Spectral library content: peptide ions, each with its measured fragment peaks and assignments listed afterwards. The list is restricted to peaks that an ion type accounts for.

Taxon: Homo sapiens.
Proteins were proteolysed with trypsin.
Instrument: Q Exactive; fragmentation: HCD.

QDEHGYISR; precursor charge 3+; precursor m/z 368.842
136.077:19[imm Y] 158.093:17[y1-NH3]
175.120:56[y1] 195.089:10[internal-HG]
226.083:15[b2-H2O] 227.067:12[b2-NH3]
245.126:28[y2-NH3] 246.597:18[b4-H2O^2+]
249.100:26[internal-EH-H2O] 262.152:100[y2]
267.111:14[internal-EH] 355.126:21[b3-H2O]
366.695:26[y6^2+] 375.237:54[y3]
422.211:9[y7-H2O^2+] 493.170:24[b4-NH3]
538.302:18[y4] 550.193:30[b5-NH3]
577.312:14[y5-H2O] 595.323:65[y5]
713.254:13[b6-NH3] 732.380:10[y6]
How sure: 99%